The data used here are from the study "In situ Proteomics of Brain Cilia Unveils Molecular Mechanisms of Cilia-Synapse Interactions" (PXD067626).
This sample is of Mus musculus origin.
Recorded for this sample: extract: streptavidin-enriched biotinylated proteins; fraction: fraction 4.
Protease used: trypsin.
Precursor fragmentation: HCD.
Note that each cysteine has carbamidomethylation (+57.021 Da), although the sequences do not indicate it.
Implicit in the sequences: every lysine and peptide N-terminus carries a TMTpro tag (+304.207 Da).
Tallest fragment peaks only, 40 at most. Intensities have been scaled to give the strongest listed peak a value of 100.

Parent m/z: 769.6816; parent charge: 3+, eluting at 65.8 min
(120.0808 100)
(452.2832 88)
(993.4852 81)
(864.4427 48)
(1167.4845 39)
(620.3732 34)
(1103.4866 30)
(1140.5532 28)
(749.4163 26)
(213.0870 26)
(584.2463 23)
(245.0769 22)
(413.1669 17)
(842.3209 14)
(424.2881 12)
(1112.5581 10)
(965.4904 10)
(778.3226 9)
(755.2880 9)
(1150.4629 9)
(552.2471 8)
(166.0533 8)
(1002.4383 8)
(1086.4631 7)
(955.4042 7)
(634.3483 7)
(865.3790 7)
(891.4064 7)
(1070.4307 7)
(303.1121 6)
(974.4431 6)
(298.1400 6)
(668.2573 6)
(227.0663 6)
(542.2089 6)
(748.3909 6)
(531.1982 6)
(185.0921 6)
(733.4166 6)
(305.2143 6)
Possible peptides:
  FPAEDEFPDLSSHNNHM[+15.9949] - 0.99
Modifications: oxidation on M17; Formula: C94[13C]7H144N24[15N]2O34S; Matched intensity: 94%; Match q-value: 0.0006; Protein's organism: Mus musculus; Neutral mass: 2306.023 Da; Cleavage: one end was not made by the enzyme
Peak labels: immonium F (120.0808), y1 (166.0533), internal PD-CO (185.0921), internal PD (213.0870), internal ED-H2O (227.0663), internal ED (245.0769), internal PAE (298.1400), y2 (303.1121), cleaved tag (305.2143), internal PAED (413.1669), a1 (424.2881), b1 (452.2832), y4 (531.1982), internal PAEDE (542.2089), y10-CH4SO++ (552.2471), y10++ (584.2463), b3 (620.3732), y5 (668.2573), b4 (749.4163), y6 (755.2880), y7-CH4SO (778.3226), y7 (842.3209), b5 (864.4427), y8-CH4SO (891.4064), y8 (955.4042), a6 (965.4904), b6 (993.4852), y9 (1070.4307), y10-CH4SO (1103.4866), a7 (1112.5581), b7 (1140.5532), y10-NH3 (1150.4629), y10 (1167.4845)